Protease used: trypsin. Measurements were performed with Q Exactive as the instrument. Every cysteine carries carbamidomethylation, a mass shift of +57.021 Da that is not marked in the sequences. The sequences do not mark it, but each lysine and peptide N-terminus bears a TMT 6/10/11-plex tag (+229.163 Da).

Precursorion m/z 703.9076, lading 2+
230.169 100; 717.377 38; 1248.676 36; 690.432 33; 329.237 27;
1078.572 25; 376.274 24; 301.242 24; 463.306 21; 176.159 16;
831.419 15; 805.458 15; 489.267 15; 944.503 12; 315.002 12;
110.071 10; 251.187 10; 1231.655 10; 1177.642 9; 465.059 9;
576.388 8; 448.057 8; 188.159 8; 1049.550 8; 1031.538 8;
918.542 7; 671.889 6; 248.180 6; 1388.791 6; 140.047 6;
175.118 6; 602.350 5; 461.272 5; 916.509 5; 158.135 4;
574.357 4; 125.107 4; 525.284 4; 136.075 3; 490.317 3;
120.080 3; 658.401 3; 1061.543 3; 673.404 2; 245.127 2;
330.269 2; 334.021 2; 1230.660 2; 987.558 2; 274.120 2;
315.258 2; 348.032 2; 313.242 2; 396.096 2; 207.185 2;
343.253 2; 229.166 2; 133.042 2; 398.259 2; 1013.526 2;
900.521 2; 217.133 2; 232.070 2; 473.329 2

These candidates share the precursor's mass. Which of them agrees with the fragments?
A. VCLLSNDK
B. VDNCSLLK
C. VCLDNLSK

Choice C (VCLDNLSK). Series b and y, matched ions: 9 for A, 4 for B and 14 for C.

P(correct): 0.99
Identified fragments: y1+ = 376.274; y2+ = 463.306; y3+ = 576.388; y4+ = 690.432; y5+ = 805.458; y6+ = 918.542; y7+ = 1078.572; b1+ = 329.237; b2+ = 489.267; b3+ = 602.350; b4+ = 717.377; b5+ = 831.419; b6+ = 944.503; b7+ = 1031.538; y4-NH3+ = 673.404; y7-NH3+ = 1061.543; b7-H2O+ = 1013.526; a1+ = 301.242; a2+ = 461.272; a3+ = 574.357; a6+ = 916.509; int(CL) = 274.120; imm C(cam) = 133.042; whole tag = 230.169